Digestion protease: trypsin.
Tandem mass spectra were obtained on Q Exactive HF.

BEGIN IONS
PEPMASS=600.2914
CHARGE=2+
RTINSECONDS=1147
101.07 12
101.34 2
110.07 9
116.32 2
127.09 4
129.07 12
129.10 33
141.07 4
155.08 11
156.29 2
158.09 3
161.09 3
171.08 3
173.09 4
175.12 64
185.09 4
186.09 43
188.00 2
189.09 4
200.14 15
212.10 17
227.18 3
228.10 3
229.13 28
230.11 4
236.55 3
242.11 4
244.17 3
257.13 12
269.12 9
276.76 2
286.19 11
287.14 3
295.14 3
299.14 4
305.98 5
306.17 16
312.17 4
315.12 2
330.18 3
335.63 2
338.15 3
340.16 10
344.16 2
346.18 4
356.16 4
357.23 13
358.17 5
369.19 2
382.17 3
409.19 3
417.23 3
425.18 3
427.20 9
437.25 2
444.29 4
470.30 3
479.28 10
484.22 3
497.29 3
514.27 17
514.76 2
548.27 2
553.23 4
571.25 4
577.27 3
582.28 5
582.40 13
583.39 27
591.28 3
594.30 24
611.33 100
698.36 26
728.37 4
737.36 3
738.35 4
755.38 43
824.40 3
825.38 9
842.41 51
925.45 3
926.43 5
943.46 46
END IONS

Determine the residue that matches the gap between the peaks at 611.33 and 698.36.
The match is serine (S): gap 87.03, residue mass 87.03.

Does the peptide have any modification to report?
No modifications to list.

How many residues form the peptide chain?
14 residues long.

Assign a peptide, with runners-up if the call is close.
GAGATSGSPPAGRN
Chance of being right: 0.99

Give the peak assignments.
101.07 → a2
129.07 → b2
155.08 → internal AT-H2O
158.09 → a3
161.09 → internal TS-CO
171.08 → internal TS-H2O
173.09 → internal AT
185.09 → internal SP
186.09 → b3
189.09 → internal TS
212.10 → internal GAT-H2O
229.13 → a4
230.11 → internal GAT
242.11 → internal GSP
257.13 → b4
330.18 → a5
340.16 → b5-H2O
346.18 → y3
358.17 → b5
369.19 → y8-H2O++
427.20 → b6-H2O
479.28 → internal PPAGR
484.22 → b7-H2O
514.27 → y5
571.25 → b8-H2O
591.28 → p-H2O++
594.30 → y6-NH3
611.33 → y6
698.36 → y7
737.36 → y8-H2O
738.35 → y8-NH3
755.38 → y8
824.40 → y9-H2O
825.38 → y9-NH3
842.41 → y9
925.45 → y10-H2O
926.43 → y10-NH3
943.46 → y10

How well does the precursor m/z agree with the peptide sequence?
m/z calculated: 600.2918. Resulting error: -0.7 ppm.